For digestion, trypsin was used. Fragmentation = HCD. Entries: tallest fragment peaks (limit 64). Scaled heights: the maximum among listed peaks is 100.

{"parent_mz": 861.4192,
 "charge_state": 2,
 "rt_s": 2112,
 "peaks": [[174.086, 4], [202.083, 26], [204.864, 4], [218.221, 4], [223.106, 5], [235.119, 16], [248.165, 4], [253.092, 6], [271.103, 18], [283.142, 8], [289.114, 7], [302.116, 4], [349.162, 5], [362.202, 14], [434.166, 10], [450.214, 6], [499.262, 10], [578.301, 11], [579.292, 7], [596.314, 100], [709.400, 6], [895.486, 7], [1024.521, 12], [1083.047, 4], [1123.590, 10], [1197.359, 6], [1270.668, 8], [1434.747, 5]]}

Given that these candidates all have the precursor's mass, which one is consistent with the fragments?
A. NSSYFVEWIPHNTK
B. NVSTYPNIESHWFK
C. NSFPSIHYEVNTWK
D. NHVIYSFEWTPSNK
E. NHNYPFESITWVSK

Choice A, NSSYFVEWIPHNTK. Matching b and y ions: 10 for A, 1 for B, 1 for C, 0 for D and 0 for E.

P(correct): 99%
Matched peaks:
  362.202 y3 +NTK
  499.262 y4 +H
  596.314 y5 +P
  709.400 y6 +I
  895.486 y7 +W
  1024.521 y8 +E
  1123.590 y9 +V
  1270.668 y10 +F
  202.083 b2 +NS
  289.114 b3 +S
  578.301 y5-H2O
  579.292 y5-NH3
  271.103 b3-H2O
  434.166 b4-H2O
  174.086 a2
  235.119 int PH
  349.162 int PHN